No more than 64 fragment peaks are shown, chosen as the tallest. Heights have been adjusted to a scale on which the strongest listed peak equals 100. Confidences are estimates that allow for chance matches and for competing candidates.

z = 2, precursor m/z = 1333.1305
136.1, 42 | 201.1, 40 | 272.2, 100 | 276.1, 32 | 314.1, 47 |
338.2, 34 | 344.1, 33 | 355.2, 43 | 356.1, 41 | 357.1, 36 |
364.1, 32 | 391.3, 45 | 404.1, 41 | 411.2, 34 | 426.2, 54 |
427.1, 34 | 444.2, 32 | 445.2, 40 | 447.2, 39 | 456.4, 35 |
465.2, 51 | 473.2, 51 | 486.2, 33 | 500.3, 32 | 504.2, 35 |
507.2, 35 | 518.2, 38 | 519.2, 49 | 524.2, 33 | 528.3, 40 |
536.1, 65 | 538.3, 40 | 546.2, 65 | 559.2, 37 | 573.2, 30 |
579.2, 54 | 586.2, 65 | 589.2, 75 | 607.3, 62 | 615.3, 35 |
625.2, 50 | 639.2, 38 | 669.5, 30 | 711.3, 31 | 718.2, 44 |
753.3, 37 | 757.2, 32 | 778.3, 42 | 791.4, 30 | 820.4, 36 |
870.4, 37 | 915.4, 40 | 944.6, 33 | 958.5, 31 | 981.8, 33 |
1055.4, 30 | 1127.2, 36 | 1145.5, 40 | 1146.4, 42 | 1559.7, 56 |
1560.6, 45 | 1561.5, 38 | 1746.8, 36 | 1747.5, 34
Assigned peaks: 136.1 is Y immonium, 201.1 is b2, 272.2 is y2, 364.1 is b3, 465.2 is b4, 518.2 is b5-H2O, 528.3 is y4, 536.1 is b5, 589.2 is b6-H2O, 607.3 is b6, 915.4 is y7, 1145.5 is y9, 1559.7 is y13, 1560.6 is y13 isotope
Top candidate: AEYTAAIEAWGEEVTEC(cam)LNQKPR (high, 90%)
Modified residues: carbamidomethylation on C17 | Chemical formula: C115H177N31O40S | Theoretical neutral mass: 2664.2490 Da | Error: -1.0 ppm | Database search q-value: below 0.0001

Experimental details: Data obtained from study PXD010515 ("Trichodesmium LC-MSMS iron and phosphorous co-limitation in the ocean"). The biological material was derived from Trichodesmium erythraeum IMS101. Conditions of this sample: strain: IMS101. Digestion enzyme: trypsin. Data acquired on Orbitrap Fusion. Fragments were measured at unit resolution, so match them within 0.5 m/z.